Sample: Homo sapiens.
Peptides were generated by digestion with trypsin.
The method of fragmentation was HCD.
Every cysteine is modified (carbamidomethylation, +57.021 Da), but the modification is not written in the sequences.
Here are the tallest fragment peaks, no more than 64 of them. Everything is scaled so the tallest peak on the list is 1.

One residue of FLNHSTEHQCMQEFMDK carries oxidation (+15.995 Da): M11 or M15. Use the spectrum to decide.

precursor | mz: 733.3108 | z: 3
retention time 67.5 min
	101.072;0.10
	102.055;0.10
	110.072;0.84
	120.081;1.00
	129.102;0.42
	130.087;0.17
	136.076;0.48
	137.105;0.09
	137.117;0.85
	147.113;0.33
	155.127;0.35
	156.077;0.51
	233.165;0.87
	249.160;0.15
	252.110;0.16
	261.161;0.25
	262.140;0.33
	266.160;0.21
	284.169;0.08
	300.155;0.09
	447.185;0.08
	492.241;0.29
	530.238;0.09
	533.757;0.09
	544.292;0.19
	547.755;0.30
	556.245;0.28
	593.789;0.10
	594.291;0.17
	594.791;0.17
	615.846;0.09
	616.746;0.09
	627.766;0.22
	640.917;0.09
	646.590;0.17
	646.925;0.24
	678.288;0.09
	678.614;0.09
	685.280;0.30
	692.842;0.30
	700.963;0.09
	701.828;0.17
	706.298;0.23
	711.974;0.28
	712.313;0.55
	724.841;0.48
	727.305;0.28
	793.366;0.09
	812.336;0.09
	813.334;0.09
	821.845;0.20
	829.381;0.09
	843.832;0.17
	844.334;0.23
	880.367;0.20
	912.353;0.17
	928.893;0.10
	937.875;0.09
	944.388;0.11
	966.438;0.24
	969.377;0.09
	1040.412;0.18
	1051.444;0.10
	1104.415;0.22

Ion evidence (y4 at 556.245, y6 at 813.334 and b13++ at 821.845) fits M15, not M11. The answer is M15, corresponding to FLNHSTEHQCMQEFM(ox)DK.

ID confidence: almost certain, 99%
Assignments: 147.11: y1, 262.14: y2, 556.25: y4, 685.28: y5, 813.33: y6, 944.39: y7, 1104.42: y8, 616.75: y9++, 843.83: y13++, 912.35: y14++, 969.38: y15++, 646.59: y15+++, 261.16: b2, 300.16: b5++, 829.38: b7, 966.44: b8, 547.76: b9++, 627.77: b10++, 821.85: b13++, 129.10: y1-H2O, 130.09: y1-NH3, 1040.41: y8-CH4SO, 880.37: y14-CH4SO++, 233.17: a2, 711.97: p-CH4SO+++, 727.31: p-H2O+++, 252.11: NH internal, 101.07: Imm-Q, 102.06: Imm-E, 110.07: Imm-H, 120.08: Imm-F, 646.93: y15+++ isotope, 712.31: p-CH4SO+++ isotope, 844.33: y13++ isotope